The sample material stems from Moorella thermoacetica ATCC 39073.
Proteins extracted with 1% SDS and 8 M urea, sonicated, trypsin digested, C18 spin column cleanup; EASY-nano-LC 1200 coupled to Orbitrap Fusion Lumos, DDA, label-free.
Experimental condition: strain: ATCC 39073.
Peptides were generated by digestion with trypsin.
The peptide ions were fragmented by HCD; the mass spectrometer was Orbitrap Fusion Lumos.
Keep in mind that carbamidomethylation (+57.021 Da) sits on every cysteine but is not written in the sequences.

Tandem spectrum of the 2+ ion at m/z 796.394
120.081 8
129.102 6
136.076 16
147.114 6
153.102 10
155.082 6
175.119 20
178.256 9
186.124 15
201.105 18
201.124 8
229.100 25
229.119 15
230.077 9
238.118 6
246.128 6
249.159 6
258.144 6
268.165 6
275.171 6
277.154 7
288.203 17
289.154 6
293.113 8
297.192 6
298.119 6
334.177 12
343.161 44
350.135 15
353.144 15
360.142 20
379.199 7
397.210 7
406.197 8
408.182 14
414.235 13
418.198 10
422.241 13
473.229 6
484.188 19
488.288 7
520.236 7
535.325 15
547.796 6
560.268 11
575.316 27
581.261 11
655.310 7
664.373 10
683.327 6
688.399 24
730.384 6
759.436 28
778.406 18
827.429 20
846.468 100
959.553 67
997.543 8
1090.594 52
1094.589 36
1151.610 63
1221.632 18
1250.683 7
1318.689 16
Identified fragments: {"y1+ +R": 175.12, "y2+ +L": 288.20, "y4+ +AE": 488.29, "y5+ +S": 575.32, "y6+ +I": 688.40, "y7+ +A": 759.44, "y8+ +S": 846.47, "y9+ +L": 959.55, "y10+ +M": 1090.59, "y11+ +M": 1221.63, "y12+ +P": 1318.69, "b4-H2O+": 353.14, "b5-H2O+": 484.19, "int. PMM": 360.14, "int. PMML": 473.23}
Call: EGSPMMLSAISAELR [very high, 99%]
Modifications: none | Calculated mass: 1590.7746 Da | Bonds covered: 11 of 14 | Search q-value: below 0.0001
Likely interfering peptide: LDNVGPGIYELFQK (2+), giving y1+ 147.11, b2+ 229.12, y2+ 275.17, b3+ 343.16, y3+ 422.24, y4+ 535.33, y6+ 827.43, y8+ 997.54, y9+ 1094.59, y10+ 1151.61, y11+ 1250.68